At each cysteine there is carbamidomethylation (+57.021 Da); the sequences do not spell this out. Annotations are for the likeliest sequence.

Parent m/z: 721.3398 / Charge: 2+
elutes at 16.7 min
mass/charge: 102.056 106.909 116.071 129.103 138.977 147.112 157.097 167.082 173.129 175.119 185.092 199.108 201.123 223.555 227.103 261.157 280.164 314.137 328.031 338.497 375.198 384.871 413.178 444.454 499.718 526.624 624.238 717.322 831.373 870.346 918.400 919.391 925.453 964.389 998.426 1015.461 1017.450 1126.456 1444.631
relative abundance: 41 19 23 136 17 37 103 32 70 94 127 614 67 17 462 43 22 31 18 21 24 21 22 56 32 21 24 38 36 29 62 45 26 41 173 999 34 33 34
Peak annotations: 147.112 [y1 +K], 261.157 [y2 +N], 375.198 [y3 +N], 717.322 [y6 +NNN], 831.373 [y7 +N], 918.400 [y8 +S], 1015.461 [y9 +P], 201.123 [b2 +LS], 129.103 [y1-H2O], 998.426 [y9-NH3], 499.718 [y9-NH3(2+)], 280.164 [b3-H2O], 173.129 [a2], 157.097 [int(SP-CO)], 167.082 [int(SP-H2O)], 185.092 [int(SP)], 199.108 [int(PE-CO)], 227.103 [int(PE)], 413.178 [int(PSNN)], 102.056 [imm E]
Candidate sequences: {"LSPEPSNNNNNNK": 0.99}
Calculated monoisotopic mass: 1440.6593 Da
Mass error: +4.0 ppm
Backbone bonds with an ion: 8 of 12
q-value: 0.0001
Measured neutral mass: 1440.665 Da
Stretches of unproven order: L1-S2, P3-E4

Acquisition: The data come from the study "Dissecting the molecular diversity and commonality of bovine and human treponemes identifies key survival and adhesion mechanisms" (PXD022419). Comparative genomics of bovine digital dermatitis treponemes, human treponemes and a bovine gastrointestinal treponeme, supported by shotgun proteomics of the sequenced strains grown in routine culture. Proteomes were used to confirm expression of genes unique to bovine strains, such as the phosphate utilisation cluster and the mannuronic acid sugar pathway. Experimental condition: material: cell pellet. Digestion protease: trypsin. Instrument = Q Exactive.